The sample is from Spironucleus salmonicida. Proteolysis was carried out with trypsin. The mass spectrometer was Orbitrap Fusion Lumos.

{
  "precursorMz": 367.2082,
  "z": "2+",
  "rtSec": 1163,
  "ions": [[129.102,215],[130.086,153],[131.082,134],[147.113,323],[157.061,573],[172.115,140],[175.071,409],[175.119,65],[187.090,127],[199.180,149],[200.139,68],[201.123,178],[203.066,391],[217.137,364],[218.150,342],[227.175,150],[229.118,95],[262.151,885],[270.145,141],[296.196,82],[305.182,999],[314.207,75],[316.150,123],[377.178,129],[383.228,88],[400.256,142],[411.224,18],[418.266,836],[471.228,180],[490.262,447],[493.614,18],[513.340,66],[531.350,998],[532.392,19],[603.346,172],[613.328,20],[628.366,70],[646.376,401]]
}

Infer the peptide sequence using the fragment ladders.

Precursor m/z = 367.2082, charge = 2+, neutral mass = 732.402 Da.

y ions: C-terminus first, starting mass water plus a proton (19.018):
y1 147.113: +128.095 = K
y2 218.150: +71.037 = A
y3 305.182: +87.032 = S
y4 418.266: +113.084 = L/I
y5 531.350: +113.084 = L/I
y6 646.376: +115.026 = D
Subtract the last y ion from the whole peptide (MH+): 87.03 = S

b ladder (N-terminus first), start = proton (1.007):
b2 203.066: +202.059 = a gap (could be A + M, or C + V, or D + S, in either order)
b3 316.150: +113.084 = L/I

Match: SDLLSAK, calculated mass 732.402 Da. Note that the steps do not separate L from I.

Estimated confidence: very strong
Labelled peaks:
- 129.102: y1-H2O+
- 130.086: y1-NH3+
- 147.113: y1+
- 175.071: a2+
- 199.180: int(LL-CO)
- 200.139: y2-H2O+
- 201.123: y2-NH3+
- 203.066: b2+
- 218.150: y2+
- 227.175: int(LL)
- 229.118: int(DL)
- 296.196: int(LLS-H2O)
- 305.182: y3+
- 314.207: int(LLS)
- 316.150: b3+
- 400.256: y4-H2O+
- 411.224: b4-H2O+
- 418.266: y4+
- 513.340: y5-H2O+
- 531.350: y5+
- 628.366: y6-H2O+
- 646.376: y6+